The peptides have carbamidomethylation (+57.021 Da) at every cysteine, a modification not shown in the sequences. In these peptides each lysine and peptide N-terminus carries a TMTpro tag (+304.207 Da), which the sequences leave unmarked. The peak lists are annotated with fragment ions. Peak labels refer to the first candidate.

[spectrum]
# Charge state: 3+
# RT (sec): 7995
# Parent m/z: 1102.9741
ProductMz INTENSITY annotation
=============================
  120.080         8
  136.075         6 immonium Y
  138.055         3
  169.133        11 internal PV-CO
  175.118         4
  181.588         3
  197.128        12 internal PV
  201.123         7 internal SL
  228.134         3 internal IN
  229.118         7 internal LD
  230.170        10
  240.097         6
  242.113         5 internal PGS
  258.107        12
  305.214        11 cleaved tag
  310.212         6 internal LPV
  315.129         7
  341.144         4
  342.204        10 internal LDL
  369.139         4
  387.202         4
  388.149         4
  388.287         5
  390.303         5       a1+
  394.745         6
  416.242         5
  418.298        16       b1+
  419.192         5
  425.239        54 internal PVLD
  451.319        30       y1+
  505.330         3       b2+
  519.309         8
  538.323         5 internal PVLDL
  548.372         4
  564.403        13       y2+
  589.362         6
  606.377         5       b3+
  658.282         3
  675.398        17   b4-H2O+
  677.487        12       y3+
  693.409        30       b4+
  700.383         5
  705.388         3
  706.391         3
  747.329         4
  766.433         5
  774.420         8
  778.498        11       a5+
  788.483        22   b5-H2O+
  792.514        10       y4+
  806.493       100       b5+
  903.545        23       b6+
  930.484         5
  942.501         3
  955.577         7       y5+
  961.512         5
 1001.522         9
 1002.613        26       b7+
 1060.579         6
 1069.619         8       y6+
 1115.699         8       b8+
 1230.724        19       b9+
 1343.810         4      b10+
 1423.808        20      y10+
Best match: ISTSLPVLDLIDAIQPGSINYDLLK, probability 0.99
Mods: only the fixed ones; Calculated monoisotopic mass: 3305.8983 Da; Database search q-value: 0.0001; Protein's organism: Mus musculus; Precursor neutral mass: 3305.900 Da

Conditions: The specimen is from Mus musculus. Digested with trypsin. Recorded on Orbitrap Fusion Lumos.